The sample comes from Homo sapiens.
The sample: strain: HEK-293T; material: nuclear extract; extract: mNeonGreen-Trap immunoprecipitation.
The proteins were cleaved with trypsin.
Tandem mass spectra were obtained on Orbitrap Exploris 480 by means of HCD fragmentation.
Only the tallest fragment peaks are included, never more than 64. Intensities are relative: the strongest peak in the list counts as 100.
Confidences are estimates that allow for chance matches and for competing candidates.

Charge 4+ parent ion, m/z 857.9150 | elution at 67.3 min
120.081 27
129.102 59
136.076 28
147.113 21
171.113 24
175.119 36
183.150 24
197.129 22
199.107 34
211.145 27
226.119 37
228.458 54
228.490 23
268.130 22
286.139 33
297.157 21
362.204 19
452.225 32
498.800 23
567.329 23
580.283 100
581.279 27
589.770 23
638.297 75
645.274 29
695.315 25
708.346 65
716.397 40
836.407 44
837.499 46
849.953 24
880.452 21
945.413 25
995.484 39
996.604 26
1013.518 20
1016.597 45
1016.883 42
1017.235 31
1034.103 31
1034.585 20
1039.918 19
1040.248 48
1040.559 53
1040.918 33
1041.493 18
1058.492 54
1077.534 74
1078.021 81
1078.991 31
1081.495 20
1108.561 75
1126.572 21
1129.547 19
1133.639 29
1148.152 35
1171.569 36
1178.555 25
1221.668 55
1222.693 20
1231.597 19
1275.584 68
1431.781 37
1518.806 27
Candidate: (ac)-ATAASNHYSLLTSSASIVHAEPPGGMQQGAGGYR
Posterior probability: 90%
Modifications: acetylation on the N-terminus; Calculated monoisotopic mass: 3427.6215 Da; Share of listed intensity explained: 37%; Backbone bonds with an ion: 15 of 33; Protein's organism: Homo sapiens; Order not shown by the fragments: A1-A3, A4-H7, Y8-S9, S13-E21, G29-A30, G31-Y33
Labelled peaks: y1 (175.119), y4 (452.225), y6 (580.283), y7 (708.346), y8 (836.407), y11 (1081.495), y12 (1178.555), y12²⁺ (589.770), y13 (1275.584), y13²⁺ (638.297), y22²⁺ (1078.991), y23²⁺ (1129.547), b3 (286.139), b7 (695.315), b9 (945.413), b10 (1058.492), b11 (1171.569), b21²⁺ (1077.534), b25²⁺ (1231.597), b3-H2O (268.130), imm. Y (136.076)